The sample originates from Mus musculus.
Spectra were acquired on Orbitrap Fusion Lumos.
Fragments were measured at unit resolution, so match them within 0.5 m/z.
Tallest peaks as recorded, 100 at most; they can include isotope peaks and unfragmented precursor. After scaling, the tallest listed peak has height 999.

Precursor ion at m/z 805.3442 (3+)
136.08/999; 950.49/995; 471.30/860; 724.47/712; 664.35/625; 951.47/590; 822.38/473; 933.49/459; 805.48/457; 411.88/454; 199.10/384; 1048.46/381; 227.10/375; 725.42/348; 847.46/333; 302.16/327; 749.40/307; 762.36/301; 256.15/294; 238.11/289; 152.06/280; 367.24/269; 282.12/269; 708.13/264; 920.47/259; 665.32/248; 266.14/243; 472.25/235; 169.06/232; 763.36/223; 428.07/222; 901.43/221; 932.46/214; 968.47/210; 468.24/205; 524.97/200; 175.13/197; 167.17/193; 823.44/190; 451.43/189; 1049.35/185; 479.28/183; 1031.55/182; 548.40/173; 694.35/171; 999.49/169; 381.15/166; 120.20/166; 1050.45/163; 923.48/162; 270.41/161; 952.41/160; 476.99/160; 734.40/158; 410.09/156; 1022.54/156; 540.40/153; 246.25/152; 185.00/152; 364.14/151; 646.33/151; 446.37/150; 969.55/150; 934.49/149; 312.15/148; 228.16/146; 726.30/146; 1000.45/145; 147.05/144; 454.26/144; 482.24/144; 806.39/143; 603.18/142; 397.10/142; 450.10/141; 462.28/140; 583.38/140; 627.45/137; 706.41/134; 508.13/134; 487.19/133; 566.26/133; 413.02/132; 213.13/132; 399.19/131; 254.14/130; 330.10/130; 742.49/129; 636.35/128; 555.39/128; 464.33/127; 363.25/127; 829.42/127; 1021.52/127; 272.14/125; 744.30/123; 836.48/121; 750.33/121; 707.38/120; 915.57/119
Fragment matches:
175.13,y(1) +R
246.25,y(2) +A
471.30,y(5) +PGA
822.38,y(8) +PSS[Phospho]
411.88,y(8)++
951.47,y(9) +E
1048.46,y(10) +P
968.47,y(19)++
364.14,b(3) +S[Phospho]PV
479.28,b(4) +D
566.26,b(5) +S
762.36,b(7) +PV
454.26,y(5)-NH3
540.40,y(6)-H3PO4
627.45,y(7)-H3PO4
724.47,y(8)-H3PO4
950.49,y(10)-H3PO4
266.14,b(3)-H3PO4
468.24,b(5)-H3PO4
664.35,b(7)-H3PO4
744.30,b(7)-H2O
999.49,b(10)-H2O
923.48,b(18)-H3PO4++
120.20,imm F
472.25,y(5) isotope
665.32,b(7)-H3PO4 isotope
823.44,y(8) isotope
952.41,y(9) isotope
1049.35,y(10) isotope
Candidate sequences:
1. S[Phospho]PVDSPVPASMFAPEPSS[Phospho]PGAAR | 60%
2. SPVDS[Phospho]PVPASMFAPEPSS[Phospho]PGAAR | 30%
The doubt is over which residue is modified.
Taxon: Mus musculus